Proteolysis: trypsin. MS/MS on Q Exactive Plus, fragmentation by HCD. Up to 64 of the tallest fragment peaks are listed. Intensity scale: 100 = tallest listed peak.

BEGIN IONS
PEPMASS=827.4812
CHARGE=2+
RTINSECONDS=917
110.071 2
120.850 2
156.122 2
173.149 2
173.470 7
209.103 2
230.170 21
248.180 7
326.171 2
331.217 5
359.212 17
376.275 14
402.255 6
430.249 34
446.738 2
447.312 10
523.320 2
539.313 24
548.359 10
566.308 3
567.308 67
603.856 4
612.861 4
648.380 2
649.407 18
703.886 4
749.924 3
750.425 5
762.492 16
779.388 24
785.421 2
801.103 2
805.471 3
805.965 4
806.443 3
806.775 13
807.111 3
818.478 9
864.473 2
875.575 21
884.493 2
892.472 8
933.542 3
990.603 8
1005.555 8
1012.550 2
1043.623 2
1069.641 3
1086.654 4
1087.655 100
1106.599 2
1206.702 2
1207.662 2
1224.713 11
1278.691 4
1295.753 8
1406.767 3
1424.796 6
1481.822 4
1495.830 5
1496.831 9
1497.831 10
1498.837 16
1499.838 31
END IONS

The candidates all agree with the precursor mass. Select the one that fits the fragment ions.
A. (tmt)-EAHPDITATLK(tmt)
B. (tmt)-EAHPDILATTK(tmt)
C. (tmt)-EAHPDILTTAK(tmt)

Final answer: C, (tmt)-EAHPDILTTAK(tmt).

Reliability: 0.99
Peak assignments: Imm-H 110.071, int AH 209.103, intact tag 230.170, int PDI 326.171, a1 331.217, b1 359.212, y1 376.275, a2 402.255, b2 430.249, b6++ 446.738, y2 447.312, a3 539.313, y3 548.359, b3 567.308, y9-H2O++ 603.856, y9++ 612.861, y10++ 648.380, y4 649.407, y5 762.492, b5 779.388, p-H2O++ 818.478, a6 864.473, y6 875.575, b6 892.472, y7 990.603, b7 1005.555, y8-H2O 1069.641, y8 1087.655, b8 1106.599, y9-H2O 1206.702, b9 1207.662, y9 1224.713, b10 1278.691, y10 1295.753